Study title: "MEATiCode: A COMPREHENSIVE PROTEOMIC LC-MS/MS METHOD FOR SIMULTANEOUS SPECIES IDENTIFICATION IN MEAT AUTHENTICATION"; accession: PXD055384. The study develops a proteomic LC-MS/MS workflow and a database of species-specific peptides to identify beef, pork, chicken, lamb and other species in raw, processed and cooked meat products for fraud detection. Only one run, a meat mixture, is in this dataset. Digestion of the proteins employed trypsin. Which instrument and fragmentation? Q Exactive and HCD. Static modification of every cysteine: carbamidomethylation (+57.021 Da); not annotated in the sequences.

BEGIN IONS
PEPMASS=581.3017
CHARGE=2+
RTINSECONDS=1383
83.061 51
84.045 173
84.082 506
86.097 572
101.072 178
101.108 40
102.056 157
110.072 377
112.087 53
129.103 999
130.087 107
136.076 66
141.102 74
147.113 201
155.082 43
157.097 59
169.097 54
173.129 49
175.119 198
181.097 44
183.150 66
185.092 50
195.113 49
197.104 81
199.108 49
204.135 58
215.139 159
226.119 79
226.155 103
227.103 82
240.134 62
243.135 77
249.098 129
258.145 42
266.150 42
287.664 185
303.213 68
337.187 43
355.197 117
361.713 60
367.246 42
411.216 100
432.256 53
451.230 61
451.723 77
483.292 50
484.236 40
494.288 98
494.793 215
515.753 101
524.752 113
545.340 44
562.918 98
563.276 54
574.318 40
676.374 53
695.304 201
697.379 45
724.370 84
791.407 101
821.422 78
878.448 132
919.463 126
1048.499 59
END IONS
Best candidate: IEQDMIEKR
Posterior probability: 50%
Competing matches: IEQDMLEKR (50%)
Neutral mass: 1160.589 Da
Identified fragments (top candidate):
y1	175.119
y2	303.213
y3	432.256
y4	545.340
y5	676.374
y6	791.407
y7	919.463
y8	1048.499
y8(2+)	524.752
b2	243.135
y7-H2O(2+)	451.230
y7-NH3(2+)	451.723
y8-H2O(2+)	515.753
a2	215.139
imm(E-H2O)	84.045
imm(K-NH3)	84.082
imm(L/I)	86.097
imm(Q)	101.072
imm(K)	101.108
imm(E)	102.056
imm(R-NH3)	112.087